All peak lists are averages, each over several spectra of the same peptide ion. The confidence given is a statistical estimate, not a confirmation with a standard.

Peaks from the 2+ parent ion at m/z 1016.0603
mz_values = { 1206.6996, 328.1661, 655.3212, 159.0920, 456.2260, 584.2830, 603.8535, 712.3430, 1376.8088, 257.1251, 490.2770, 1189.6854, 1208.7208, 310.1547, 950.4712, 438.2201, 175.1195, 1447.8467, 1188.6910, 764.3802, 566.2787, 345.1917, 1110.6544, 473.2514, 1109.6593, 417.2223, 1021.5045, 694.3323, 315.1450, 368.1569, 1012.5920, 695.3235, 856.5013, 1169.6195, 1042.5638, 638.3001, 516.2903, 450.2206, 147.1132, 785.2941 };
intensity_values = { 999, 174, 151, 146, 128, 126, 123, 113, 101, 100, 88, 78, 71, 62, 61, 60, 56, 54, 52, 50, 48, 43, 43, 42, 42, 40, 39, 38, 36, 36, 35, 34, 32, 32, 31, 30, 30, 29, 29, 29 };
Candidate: [+27.9949]-LWQQAGLPPGVLNLVQGGR
Chance of being right: 99%
Molecular formula: C92H147N27O25
Calculated mass: 2030.1061 Da
Share of listed intensity explained: 76%
Bond coverage: 11 of 18
Source protein: N-succinylglutamate 5-semialdehyde dehydrogenase (astD, P76217)
Protein positions: 183-201
Protein's organism: Escherichia coli
Explained peaks:
159.0920	W immonium
175.1195	y1
257.1251	internal QQ
310.1547	b2-H2O
315.1450	internal WQ
328.1661	b2
417.2223	y4
456.2260	b3
516.2903	y5
566.2787	b4-H2O
584.2830	b4
603.8535	y12(2+)
638.3001	b5-NH3
655.3212	b5
694.3323	b6-H2O
695.3235	b6-NH3
712.3430	b6
856.5013	y8
1012.5920	y10
1206.6996	y12
1376.8088	y14
1447.8467	y15

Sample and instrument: Taxonomy: Escherichia coli. Fragmentation: HCD.